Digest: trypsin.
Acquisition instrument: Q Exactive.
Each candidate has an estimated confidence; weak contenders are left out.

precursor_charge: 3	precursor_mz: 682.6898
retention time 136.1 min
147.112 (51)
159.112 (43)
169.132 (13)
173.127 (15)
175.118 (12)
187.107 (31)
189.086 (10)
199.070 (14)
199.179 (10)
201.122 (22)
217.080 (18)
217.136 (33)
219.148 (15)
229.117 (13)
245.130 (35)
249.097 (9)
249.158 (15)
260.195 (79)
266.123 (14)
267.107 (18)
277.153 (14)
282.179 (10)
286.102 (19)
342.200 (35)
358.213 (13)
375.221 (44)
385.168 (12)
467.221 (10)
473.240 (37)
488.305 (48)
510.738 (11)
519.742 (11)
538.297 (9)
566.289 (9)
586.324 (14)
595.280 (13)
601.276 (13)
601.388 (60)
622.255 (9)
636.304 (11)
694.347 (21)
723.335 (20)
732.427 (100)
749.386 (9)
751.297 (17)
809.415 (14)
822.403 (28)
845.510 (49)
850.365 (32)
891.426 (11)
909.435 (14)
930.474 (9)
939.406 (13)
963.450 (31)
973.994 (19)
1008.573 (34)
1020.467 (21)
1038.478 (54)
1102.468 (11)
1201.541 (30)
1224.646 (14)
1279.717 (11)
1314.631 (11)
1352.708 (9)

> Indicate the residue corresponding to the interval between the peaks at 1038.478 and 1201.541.
A gap of 163.063 fits tyrosine (Y), residue mass 163.063.

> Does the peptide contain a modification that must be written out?
Nope.

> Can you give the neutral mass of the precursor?
By the relation M = (m/z − 1.00728) × 3, M is 2045.048 Da.

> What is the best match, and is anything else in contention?
VSIEHQQSEYLMLLDIK 99%

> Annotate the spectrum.
y1 = 147.112, a2 = 159.112, internal SI-28 = 173.127, b2 = 187.107, internal SE-28 = 189.086, internal SE-18 = 199.070, internal SI = 201.122, internal SE = 217.080, internal LM-28 = 217.136, internal LD = 229.117, internal LM = 245.130, internal EH-18 = 249.097, internal YL-28 = 249.158, y2 = 260.195, internal HQ = 266.123, internal EH = 267.107, internal YL = 277.153, b3-18 = 282.179, internal LLD = 342.200, internal LML = 358.213, y3 = 375.221, internal SIEH = 467.221, internal MLLD = 473.240, y4 = 488.305, b9-18(2+) = 510.738, b9(2+) = 519.742, a5 = 538.297, b5 = 566.289, b10(2+) = 601.276, y5 = 601.388, b6 = 694.347, b12(2+) = 723.335, y6 = 732.427, y13(2+) = 809.415, b7 = 822.403, y7 = 845.510, b8-18 = 891.426, b8 = 909.435, y15(2+) = 930.474, y16(2+) = 973.994, y8 = 1008.573, b9-18 = 1020.467, b9 = 1038.478, b10 = 1201.541, y10 = 1224.646, b11 = 1314.631, y11 = 1352.708

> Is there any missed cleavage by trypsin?
The peptide contains none.